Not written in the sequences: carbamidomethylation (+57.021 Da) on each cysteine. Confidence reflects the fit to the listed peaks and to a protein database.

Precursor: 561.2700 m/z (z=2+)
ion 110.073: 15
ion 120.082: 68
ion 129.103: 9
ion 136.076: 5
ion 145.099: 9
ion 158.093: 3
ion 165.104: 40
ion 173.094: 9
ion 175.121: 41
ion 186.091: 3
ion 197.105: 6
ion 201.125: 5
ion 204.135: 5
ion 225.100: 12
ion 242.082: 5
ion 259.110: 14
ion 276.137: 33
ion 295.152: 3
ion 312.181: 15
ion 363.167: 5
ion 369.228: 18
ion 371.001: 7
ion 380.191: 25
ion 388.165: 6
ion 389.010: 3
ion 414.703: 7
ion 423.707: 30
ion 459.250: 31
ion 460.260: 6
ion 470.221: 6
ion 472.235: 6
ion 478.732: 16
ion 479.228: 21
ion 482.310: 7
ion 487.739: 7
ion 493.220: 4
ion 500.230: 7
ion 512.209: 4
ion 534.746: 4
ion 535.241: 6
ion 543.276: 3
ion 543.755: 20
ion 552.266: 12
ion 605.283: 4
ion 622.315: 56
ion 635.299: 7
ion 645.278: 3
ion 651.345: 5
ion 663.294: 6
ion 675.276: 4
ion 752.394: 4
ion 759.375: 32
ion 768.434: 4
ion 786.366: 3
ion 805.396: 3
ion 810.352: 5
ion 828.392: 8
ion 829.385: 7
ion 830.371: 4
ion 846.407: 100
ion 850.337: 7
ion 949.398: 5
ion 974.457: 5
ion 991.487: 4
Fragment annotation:
- y1 +R, 175.12
- y2 +H, 312.18
- y3 +F, 459.25
- y4 +Y, 622.32
- y5 +H, 759.38
- y5++, 380.19
- y6 +S, 846.41
- y6++, 423.71
- y7++ +Q, 487.74
- b2 +FQ, 276.14
- b3 +S, 363.17
- b4 +H, 500.23
- b5 +Y, 663.29
- y1-NH3, 158.09
- y2-NH3, 295.15
- y4-NH3, 605.28
- y6-H2O, 828.39
- y6-NH3, 829.39
- y6-H2O++, 414.70
- y7-H2O++, 478.73
- y7-NH3++, 479.23
- b2-NH3, 259.11
- b5-H2O, 645.28
- a4, 472.24
- a5, 635.30
- precursor-H2O++, 552.27
- internal SH-CO, 197.11
- internal SH, 225.10
- internal SHY, 388.17
- Imm-H, 110.07
- Imm-F, 120.08
- Imm-Y, 136.08
Best match: FQSHYFHR - high, 99%
Modifications: none
Elemental formula: C53H68N16O12
Theoretical neutral mass: 1120.5203 Da
Bond coverage: 7 of 7
From protein: General transcription factor IIH subunit 1 (GTF2H1, P32780)
Location: 225-232
Neutral mass: 1120.525 Da

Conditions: Species of origin: Homo sapiens. Spectra were acquired by HCD fragmentation.